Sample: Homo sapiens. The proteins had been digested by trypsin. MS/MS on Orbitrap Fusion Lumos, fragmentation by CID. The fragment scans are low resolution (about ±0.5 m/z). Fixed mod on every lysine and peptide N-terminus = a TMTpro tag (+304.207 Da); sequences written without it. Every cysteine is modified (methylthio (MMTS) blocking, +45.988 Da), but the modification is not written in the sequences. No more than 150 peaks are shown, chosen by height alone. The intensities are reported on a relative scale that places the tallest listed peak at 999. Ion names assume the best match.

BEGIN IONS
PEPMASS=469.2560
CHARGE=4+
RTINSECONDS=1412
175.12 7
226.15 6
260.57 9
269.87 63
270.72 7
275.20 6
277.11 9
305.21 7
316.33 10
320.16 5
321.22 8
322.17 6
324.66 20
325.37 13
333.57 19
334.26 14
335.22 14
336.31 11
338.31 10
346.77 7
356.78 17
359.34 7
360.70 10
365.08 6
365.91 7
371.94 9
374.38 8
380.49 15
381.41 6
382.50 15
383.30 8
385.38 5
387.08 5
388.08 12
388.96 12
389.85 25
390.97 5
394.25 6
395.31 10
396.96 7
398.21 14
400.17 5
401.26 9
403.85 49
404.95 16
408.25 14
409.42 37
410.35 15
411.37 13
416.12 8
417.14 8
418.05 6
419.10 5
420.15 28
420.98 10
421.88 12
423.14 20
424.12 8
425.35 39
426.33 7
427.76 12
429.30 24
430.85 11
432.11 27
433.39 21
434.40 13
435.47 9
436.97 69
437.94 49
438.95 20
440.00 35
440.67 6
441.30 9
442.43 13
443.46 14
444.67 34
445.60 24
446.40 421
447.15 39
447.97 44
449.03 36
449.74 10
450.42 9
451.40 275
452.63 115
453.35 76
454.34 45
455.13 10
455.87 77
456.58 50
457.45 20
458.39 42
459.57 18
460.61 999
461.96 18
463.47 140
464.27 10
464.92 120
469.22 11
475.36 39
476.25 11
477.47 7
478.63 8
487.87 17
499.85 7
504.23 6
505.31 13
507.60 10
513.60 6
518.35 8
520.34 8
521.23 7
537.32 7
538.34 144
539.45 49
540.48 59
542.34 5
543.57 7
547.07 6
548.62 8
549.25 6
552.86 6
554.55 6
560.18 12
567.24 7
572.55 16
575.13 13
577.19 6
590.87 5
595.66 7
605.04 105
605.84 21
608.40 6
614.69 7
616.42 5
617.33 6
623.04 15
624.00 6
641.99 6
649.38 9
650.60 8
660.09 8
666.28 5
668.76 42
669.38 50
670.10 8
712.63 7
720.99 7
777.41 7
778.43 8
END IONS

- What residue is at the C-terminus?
  K = lysine.

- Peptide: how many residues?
  Residue count: 11.

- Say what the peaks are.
  451.40  y1 +K
538.34  y2 +S
447.15  b2 +AA
425.35  b5²⁺ +QHH
540.48  b7²⁺ +TE
605.04  b8²⁺ +E
446.40  b9³⁺ +Q
429.30  b2-H2O
464.92  parent-H2O⁴⁺
539.45  y2 M+1

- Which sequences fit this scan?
  AAQHHTEEQSK (prob. 0.99)

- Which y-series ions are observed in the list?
  y1 and y2.

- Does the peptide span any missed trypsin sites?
  Zero missed sites.

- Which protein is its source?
  RNA-binding protein 28 (RBM28, Q9NW13), residues 623 to 633.

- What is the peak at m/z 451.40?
  The signal at m/z 451.40 corresponds to y1, namely the last residue (K), charge 1+.